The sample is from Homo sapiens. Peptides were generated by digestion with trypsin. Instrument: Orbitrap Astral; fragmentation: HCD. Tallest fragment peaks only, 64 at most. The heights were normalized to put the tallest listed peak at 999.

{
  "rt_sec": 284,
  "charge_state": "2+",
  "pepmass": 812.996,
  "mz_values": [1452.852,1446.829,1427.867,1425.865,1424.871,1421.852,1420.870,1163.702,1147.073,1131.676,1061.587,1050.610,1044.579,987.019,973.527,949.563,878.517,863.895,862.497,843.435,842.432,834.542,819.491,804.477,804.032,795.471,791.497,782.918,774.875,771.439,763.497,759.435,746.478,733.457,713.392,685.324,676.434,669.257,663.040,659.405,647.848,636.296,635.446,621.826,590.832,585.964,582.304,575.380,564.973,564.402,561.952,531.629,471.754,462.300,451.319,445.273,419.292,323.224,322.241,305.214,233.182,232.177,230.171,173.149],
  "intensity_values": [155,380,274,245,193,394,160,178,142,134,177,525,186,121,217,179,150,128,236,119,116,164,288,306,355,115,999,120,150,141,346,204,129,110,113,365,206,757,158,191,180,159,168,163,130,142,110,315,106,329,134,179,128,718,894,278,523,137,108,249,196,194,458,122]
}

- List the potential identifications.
  [TMTpro]-R[Deamidated]ITADQALK[TMTpro] (fairly confident, 90%)

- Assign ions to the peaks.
  m/z 451.319: y1
m/z 564.402: y2
m/z 635.446: y3
m/z 763.497: y4
m/z 878.517: y5
m/z 949.563: y6
m/z 1050.610: y7
m/z 1163.702: y8
m/z 462.300: b1
m/z 575.380: b2
m/z 676.434: b3
m/z 862.497: b5
m/z 1061.587: b7
m/z 746.478: y4-NH3
m/z 659.405: b3-NH3
m/z 973.527: b6-NH3
m/z 1044.579: b7-NH3
m/z 804.477: parent-NH3 2+
m/z 305.214: intact tag

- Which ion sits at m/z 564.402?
  The ion observed at m/z 564.402 is y2. It represents the last 2 residues (LK), charge 1+.